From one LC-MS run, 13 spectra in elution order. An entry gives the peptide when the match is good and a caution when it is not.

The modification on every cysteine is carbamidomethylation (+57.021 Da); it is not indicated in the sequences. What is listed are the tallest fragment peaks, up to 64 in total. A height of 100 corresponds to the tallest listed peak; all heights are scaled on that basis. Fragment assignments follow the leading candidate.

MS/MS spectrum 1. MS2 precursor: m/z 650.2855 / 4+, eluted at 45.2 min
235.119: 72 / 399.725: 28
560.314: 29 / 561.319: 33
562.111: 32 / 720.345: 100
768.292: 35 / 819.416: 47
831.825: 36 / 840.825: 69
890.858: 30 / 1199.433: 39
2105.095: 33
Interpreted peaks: 235.119 is b2, 560.314 is y5, 720.345 is y6, 819.416 is y7, 831.825 is b16-H2O²⁺, 840.825 is b16²⁺
Interpretation: HPTFGENNCGHGEDAGVVCSANIR, 0.60; alternatively something unlisted, 0.40

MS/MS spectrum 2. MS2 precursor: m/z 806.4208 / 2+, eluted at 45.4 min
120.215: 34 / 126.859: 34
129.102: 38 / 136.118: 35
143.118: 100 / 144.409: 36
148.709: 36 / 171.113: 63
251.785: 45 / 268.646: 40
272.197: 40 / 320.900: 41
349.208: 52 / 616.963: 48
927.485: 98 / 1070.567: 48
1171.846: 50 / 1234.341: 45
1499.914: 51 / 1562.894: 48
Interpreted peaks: 129.102 is y1-H2O, 143.118 is a2, 171.113 is b2, 349.208 is y3, 927.485 is y8
Interpretation: AVEGSLQHVVNETTK, 0.60; alternatively something unlisted, 0.40

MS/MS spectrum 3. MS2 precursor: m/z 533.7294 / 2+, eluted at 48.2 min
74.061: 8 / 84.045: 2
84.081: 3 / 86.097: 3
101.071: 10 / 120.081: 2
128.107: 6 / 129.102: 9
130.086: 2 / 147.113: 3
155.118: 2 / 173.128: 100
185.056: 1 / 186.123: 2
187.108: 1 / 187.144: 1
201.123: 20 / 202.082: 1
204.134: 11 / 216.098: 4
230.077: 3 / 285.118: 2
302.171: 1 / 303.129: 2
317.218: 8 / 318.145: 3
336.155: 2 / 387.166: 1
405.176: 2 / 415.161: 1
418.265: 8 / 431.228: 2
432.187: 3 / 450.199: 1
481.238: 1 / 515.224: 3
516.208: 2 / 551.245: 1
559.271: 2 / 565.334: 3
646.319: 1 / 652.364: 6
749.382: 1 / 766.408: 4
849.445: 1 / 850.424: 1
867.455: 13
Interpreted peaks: 84.045 is immonium E-H2O, 84.081 is immonium K-NH3, 120.081 is immonium F, 129.102 is y1-H2O, 130.086 is y1-NH3, 147.113 is y1, 201.123 is y2-NH3, 202.082 is a2, 230.077 is b2, 559.271 is y5
Interpretation: DNMFPEDAK, 0.90
Molecular formula: C45H67N11O17S
Share of listed intensity explained: 17%
Likely interfering peptide: TVTNSFTIGK/2 at m/z 534.29, with 204.134 is y2, 302.171 is b3, 317.218 is y3, 418.265 is y4, 565.334 is y5, 652.364 is y6, 766.408 is y7, 867.455 is y8

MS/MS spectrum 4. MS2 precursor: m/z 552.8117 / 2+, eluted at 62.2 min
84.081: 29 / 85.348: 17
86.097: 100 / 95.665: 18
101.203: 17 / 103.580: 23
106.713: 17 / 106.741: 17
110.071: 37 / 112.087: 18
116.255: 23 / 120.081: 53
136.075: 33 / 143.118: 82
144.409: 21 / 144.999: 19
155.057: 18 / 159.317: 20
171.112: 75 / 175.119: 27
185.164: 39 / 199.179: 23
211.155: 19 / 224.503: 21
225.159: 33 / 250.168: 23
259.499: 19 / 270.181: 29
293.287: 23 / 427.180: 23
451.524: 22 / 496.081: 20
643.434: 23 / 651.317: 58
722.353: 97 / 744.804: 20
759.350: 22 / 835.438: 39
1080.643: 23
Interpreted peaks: 86.097 is immonium L/I, 112.087 is immonium R-NH3, 120.081 is immonium F, 143.118 is a2, 171.112 is b2, 175.119 is y1, 270.181 is b3, 651.317 is y6, 722.353 is y7, 835.438 is y8
Interpretation: AVVLAANSFGR, 0.99
Molecular formula: C49H81N15O14
Share of listed intensity explained: 47%
Species: Sparus aurata

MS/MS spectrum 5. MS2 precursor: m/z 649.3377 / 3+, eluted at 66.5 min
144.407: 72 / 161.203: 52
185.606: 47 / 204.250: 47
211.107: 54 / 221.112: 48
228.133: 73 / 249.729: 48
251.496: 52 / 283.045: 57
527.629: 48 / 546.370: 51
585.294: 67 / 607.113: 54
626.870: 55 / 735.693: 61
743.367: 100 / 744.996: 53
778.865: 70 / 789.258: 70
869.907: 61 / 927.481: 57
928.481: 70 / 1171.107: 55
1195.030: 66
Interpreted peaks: 211.107 is b2-NH3, 228.133 is b2, 585.294 is y5, 743.367 is y7, 927.481 is y9
Interpretation: VQASLSANTFAITGHAETK, 0.60; alternatively something unlisted, 0.40

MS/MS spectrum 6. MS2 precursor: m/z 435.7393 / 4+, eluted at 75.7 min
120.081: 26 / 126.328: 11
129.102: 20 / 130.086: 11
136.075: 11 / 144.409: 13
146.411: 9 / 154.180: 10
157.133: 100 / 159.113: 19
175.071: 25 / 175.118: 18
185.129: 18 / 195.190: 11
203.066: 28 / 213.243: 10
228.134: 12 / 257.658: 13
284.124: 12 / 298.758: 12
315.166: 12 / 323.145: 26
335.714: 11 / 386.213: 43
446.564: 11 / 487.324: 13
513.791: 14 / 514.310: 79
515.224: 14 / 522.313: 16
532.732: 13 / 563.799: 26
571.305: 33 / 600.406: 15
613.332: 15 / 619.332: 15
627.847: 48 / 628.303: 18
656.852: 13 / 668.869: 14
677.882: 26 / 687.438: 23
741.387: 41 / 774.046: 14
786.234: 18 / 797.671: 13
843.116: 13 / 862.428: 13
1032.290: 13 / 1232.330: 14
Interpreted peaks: 129.102 is y1-H2O, 130.086 is y1-NH3, 157.133 is a2, 185.129 is b2, 257.658 is y4²⁺, 315.166 is y5²⁺, 513.791 is y8²⁺, 514.310 is y4, 571.305 is y9²⁺, 619.332 is y10-NH3²⁺, 627.847 is y10²⁺, 668.869 is y11-NH3²⁺
Interpretation: ALDSVLDQLRDPNRK, 0.90
Molecular formula: C73H126N24O25
Share of listed intensity explained: 37%
Species: Sparus aurata

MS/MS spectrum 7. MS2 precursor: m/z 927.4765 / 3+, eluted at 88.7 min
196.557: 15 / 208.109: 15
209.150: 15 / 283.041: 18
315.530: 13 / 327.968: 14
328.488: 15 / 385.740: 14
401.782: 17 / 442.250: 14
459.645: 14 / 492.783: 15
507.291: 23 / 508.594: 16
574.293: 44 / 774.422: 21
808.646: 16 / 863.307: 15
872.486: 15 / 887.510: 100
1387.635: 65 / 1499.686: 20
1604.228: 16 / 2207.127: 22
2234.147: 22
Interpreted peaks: 492.783 is b9²⁺, 507.291 is internal PPLAQ, 574.293 is y6, 774.422 is b7, 887.510 is b8, 1387.635 is y13, 2207.127 is b20
Interpretation: LQQHPAVIPPLAQPETEELDGGTPSR, 0.60; alternatively something unlisted, 0.40

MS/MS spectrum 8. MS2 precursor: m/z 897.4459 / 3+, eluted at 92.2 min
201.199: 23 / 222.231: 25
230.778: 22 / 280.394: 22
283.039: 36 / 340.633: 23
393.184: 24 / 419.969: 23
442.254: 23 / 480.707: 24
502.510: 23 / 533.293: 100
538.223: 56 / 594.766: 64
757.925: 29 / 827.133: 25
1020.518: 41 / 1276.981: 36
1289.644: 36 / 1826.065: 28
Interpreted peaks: 480.707 is b9²⁺, 533.293 is y5, 538.223 is b10²⁺, 594.766 is b11²⁺, 1020.518 is y10
Interpretation: HHAEEPSATDLLAGQLSSDVVPTSTK, 0.60; alternatively something unlisted, 0.40

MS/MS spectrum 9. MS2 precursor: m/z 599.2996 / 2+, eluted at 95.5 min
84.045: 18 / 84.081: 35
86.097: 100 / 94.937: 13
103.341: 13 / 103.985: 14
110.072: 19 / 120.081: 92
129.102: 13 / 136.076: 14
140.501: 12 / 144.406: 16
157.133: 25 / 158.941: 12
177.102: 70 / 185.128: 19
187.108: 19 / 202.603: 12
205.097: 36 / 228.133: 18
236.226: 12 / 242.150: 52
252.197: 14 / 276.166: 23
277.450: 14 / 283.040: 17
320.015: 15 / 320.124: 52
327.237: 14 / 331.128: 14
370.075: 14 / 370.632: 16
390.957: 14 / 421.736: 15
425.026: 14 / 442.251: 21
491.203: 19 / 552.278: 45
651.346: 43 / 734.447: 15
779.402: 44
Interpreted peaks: 84.045 is immonium E-H2O, 120.081 is immonium F, 177.102 is a2, 205.097 is b2, 276.166 is y2, 320.124 is b3, 552.278 is y4, 651.346 is y5, 779.402 is y6
Interpretation: GFDVQVFETR, 0.99
Molecular formula: C54H80N14O17
Share of listed intensity explained: 40%
Species: Sparus aurata

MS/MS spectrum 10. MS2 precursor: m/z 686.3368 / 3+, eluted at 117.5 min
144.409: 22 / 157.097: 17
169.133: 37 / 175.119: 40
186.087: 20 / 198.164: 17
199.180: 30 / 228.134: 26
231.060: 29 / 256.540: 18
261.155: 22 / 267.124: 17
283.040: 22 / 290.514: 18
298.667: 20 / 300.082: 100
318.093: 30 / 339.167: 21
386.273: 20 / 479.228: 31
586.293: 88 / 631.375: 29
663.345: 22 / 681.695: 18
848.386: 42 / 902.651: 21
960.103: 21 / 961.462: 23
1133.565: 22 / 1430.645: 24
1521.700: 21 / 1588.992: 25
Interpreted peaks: 175.119 is y1, 231.060 is b2, 300.082 is b3-H2O, 318.093 is b3, 586.293 is y5, 848.386 is y7, 961.462 is y8
Interpretation: DDSVPVGQNLAIFDGPEQR, 0.90
Molecular formula: C88H137N25O32
Share of listed intensity explained: 38%
Species: Sparus aurata

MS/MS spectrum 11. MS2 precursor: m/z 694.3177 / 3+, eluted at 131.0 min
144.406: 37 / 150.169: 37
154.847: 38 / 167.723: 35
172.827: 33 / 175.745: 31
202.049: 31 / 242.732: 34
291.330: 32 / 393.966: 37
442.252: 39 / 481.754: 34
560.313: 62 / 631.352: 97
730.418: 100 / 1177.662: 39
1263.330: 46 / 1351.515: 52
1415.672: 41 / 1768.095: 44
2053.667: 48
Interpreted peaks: 560.313 is y5, 631.352 is y6, 730.418 is y7, 1351.515 is b11
Interpretation: DDDTNFHMDFIVAASNLR, 0.60; alternatively something unlisted, 0.40

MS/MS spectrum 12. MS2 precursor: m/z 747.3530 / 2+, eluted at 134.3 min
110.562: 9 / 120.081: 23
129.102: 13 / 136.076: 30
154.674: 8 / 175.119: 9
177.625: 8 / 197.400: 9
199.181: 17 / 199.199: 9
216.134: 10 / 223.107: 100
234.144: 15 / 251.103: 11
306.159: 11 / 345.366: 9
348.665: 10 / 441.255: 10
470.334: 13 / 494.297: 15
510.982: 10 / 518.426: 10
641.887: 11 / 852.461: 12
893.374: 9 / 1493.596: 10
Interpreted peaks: 120.081 is immonium F, 129.102 is y1-H2O, 136.076 is immonium Y, 216.134 is y2-H2O, 223.107 is a2, 234.144 is y2, 251.103 is b2, 494.297 is y4, 852.461 is y7
Interpretation: SYEDFNMLFLSK, 0.90
Molecular formula: C69H100N14O21S
Share of listed intensity explained: 57%
Species: Sparus aurata

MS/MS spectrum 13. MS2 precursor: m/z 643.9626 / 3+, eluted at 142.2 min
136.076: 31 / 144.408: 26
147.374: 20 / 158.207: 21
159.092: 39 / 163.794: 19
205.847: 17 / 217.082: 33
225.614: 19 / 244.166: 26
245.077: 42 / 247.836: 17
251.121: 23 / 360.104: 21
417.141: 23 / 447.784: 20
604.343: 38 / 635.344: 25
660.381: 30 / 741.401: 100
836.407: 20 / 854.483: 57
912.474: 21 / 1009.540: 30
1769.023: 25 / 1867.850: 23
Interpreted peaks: 159.092 is immonium W, 217.082 is a2, 245.077 is b2, 360.104 is b3, 417.141 is internal DWD, 604.343 is y5, 635.344 is y11²⁺, 741.401 is y6, 854.483 is y7
Interpretation: DEDWDMGNIIHTLTNR, 0.90
Molecular formula: C81H124N24O29S
Share of listed intensity explained: 49%
Species: Sparus aurata

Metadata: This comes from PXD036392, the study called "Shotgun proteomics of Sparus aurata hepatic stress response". Sample origin: Sparus aurata. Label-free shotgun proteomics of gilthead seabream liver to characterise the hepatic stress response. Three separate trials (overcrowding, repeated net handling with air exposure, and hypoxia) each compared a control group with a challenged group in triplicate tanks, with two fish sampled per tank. Digestion: trypsin. Instrument of acquisition: Q Exactive.